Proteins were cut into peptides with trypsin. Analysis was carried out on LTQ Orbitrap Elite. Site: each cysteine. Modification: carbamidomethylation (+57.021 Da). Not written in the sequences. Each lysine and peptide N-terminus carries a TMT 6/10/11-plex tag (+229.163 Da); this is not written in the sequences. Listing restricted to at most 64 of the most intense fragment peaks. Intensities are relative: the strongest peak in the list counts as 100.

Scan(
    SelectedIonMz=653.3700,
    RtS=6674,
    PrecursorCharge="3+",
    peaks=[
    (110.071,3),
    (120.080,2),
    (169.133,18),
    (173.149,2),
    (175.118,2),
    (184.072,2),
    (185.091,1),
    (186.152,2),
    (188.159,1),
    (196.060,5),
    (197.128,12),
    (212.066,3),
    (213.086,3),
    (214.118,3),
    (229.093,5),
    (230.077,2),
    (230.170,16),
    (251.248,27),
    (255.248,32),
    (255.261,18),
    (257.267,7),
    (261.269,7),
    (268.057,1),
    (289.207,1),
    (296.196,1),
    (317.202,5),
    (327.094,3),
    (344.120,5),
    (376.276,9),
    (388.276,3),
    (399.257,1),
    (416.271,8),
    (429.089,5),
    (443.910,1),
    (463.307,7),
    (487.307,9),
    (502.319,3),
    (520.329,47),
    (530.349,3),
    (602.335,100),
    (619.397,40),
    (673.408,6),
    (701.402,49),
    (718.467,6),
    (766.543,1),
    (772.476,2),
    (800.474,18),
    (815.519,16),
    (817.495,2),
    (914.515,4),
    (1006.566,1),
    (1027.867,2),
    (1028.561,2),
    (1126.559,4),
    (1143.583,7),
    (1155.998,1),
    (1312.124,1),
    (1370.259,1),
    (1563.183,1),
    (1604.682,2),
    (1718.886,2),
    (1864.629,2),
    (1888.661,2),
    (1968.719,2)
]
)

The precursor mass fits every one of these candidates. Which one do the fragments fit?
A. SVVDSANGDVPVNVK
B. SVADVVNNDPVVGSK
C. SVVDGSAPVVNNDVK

Result: B, SVADVVNNDPVVGSK. Number of matched b and y ions: 3 for A, 15 for B and 3 for C.

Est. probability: 99%
Labelled peaks: 376.276: y1+, 463.307: y2+, 520.329: y3+, 619.397: y4+, 718.467: y5+, 815.519: y6+, 317.202: b1+, 416.271: b2+, 487.307: b3+, 602.335: b4+, 701.402: b5+, 800.474: b6+, 914.515: b7+, 1028.561: b8+, 1143.583: b9+, 502.319: y3-H2O+, 399.257: y6-H2O++, 1126.559: b9-NH3+, 289.207: a1+, 388.276: a2+, 673.408: a5+, 772.476: a6+, 169.133: int. PV-CO, 185.091: int. DP-CO, 197.128: int. PV, 213.086: int. DP, 214.118: int. VN, 229.093: int. NN, 230.077: int. ND, 296.196: int. PVV, 344.120: int. NND, 230.170: tag ion